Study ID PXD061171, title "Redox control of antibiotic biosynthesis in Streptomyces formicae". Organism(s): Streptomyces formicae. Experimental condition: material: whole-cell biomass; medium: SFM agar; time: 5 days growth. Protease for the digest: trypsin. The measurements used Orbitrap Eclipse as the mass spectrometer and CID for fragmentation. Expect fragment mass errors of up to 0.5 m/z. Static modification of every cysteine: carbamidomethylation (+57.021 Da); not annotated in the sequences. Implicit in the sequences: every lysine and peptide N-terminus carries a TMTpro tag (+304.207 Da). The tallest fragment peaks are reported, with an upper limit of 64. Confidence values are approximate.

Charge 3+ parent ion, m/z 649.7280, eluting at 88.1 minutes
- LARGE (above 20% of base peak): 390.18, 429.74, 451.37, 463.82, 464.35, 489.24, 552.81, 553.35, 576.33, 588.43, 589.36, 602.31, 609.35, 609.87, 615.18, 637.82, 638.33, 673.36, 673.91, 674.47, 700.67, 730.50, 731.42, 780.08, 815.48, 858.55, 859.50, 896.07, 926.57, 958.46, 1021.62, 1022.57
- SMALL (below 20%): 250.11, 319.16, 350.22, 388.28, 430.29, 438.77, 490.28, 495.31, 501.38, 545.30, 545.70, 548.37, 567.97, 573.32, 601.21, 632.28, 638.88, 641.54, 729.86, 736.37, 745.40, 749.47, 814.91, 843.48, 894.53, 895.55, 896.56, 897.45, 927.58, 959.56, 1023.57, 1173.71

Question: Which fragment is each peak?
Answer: 451.37 y1+, 588.43 y2+, 926.57 y5+, 463.82 y5++, 545.70 y6++, 602.31 y7++, 501.38 b2+, 745.40 b4+, 858.55 b5+, 429.74 b5++, 1021.62 b6+, 859.50 b5+ isotope, 927.58 y5+ isotope, 1022.57 b6+ isotope

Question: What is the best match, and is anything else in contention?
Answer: PVPFLYPLQHK - firm

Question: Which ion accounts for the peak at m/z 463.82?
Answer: Ion y5++ is the peak at m/z 463.82: the last 5 residues (PLQHK), charge 2+.

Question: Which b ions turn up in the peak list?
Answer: b2, b4, b5 and b6.

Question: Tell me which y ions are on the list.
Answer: y1, y2, y5, y6 and y7.